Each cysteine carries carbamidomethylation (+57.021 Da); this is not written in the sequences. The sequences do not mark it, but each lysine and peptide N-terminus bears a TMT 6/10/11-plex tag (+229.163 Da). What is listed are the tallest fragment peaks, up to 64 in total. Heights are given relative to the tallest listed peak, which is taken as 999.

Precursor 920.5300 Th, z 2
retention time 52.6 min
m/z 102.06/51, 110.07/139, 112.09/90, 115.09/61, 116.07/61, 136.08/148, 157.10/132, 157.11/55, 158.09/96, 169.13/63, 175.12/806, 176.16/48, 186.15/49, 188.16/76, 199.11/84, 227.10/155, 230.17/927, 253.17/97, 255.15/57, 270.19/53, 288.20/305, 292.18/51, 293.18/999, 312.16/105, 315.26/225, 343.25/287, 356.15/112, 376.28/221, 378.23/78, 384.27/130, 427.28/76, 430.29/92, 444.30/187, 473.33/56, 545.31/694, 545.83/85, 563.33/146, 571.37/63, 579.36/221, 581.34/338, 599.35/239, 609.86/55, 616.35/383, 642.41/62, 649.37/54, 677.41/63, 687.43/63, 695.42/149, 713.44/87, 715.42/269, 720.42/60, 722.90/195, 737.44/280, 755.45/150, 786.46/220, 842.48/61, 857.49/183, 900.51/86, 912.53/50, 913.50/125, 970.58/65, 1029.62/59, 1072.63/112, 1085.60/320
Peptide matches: {"ISDAVAALDPVDLRR": "near certain, 98%"}
Molecular formula: C77[13C]4H139N22[15N]O25; Explained intensity: 54%; Bond coverage: 11 of 14; Protein: Myomesin 2 (Myom2, Q14BI5); Residues: 471-485; Measured neutral mass: 1839.045 Da
Annotation: 112.09 (imm. R-17), 157.11 (y1-18), 158.09 (y1-17), 175.12 (y1), 230.17 (tag ion), 270.19 (int LR), 312.16 (int DPV), 315.26 (a1), 343.25 (b1), 427.28 (y3-17), 430.29 (b2), 444.30 (y3), 545.31 (b3), 581.34 (int PVDLR), 616.35 (b4), 687.43 (a5), 715.42 (b5), 737.44 (y6-18), 755.45 (y6), 786.46 (b6), 857.49 (b7), 970.58 (b8), 1085.60 (b9)

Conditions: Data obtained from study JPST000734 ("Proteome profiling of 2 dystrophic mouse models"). Biological source: Mus musculus. Sample conditions: strain: C57BL/6 background; material: tibialis anterior muscle; health: mixed: healthy and Duchenne muscular dystrophy models; time: 16 weeks of age; multiplexed genotypes: wild type, mdx, mdx52 (3 mice each); fraction: IEF fraction 35. Peptides were produced with trypsin as the protease. Precursors were fragmented using HCD; instrument: Q Exactive.